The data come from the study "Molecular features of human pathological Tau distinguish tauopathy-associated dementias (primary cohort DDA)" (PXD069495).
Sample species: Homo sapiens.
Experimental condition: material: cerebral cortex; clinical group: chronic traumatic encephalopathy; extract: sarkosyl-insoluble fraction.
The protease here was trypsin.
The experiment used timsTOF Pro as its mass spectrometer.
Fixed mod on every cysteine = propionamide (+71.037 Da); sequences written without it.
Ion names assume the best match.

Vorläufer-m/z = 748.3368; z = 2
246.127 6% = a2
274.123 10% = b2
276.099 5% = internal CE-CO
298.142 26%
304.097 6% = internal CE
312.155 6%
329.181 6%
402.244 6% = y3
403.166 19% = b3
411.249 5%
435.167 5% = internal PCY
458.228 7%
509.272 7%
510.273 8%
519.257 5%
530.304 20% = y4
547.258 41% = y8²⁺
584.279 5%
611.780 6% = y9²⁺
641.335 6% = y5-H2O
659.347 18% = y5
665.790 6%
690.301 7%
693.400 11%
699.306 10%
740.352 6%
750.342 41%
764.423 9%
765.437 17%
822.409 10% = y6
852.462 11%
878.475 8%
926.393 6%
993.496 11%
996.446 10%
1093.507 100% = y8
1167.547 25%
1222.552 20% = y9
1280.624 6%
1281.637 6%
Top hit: VCEPCYEQLNR
P(correct): 99%
Other contenders: n/a
Mods: only the fixed ones | Calculated mass: 1494.6595 Da | Precursor error: -0.3 ppm | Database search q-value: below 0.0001 | Source protein: Hepatocyte growth factor-regulated tyrosine kinase substrate (HGS, O14964) | Residues: 211-221 | Measured neutral mass: 1494.659 Da